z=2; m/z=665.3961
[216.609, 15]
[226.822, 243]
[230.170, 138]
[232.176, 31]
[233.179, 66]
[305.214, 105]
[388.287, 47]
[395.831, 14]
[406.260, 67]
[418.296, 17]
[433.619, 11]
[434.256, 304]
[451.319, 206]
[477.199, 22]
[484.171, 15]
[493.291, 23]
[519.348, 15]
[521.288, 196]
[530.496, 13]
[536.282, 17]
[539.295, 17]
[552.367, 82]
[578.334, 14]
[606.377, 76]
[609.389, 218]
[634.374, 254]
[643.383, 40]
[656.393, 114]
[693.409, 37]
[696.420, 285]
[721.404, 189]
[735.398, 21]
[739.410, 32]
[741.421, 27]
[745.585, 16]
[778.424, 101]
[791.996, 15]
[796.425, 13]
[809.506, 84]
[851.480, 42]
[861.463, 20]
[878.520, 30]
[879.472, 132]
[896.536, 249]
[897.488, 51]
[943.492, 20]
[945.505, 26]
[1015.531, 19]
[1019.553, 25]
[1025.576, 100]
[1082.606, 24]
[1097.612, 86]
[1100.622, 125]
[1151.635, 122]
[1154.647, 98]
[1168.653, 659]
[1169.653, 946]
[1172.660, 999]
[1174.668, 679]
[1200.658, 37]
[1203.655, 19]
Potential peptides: {"[+304.2071]-ESLSGTK[+304.2071]": "very high"}
Modified residues: a TMTpro tag on the N-terminus and a TMTpro tag on K7; Elemental formula: C45[13C]14H102N10[15N]4O19; Calculated mass: 1328.7797 Da; Mass error: -1.5 ppm; Cleavages seen: 6 of 6; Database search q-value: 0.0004; Measured neutral mass: 1328.778 Da
Peak labels: 305.214 cleaved tag, 406.260 a1, 434.256 b1, 451.319 y1, 493.291 a2, 521.288 b2, 552.367 y2, 606.377 a3, 609.389 y3, 634.374 b3, 656.393 prec-18^2, 693.409 a4, 696.420 y4, 721.404 b4, 778.424 b5, 809.506 y5, 851.480 a6, 861.463 b6-18, 878.520 y6-18, 879.472 b6, 896.536 y6

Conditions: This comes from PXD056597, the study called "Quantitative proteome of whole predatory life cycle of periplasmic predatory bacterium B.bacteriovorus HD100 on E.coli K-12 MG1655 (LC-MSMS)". The specimen is from Bdellovibrio bacteriovorus HD100. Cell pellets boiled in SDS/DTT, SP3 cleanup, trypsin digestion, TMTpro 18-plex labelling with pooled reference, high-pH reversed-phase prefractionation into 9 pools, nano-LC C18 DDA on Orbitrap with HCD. Conditions of this sample: strain: HD100 and K-12 MG1655; material: cell pellet; genotype: wild type; medium: Ca/HEPES buffer. For digestion, trypsin was used. The instrument was Orbitrap Fusion Lumos.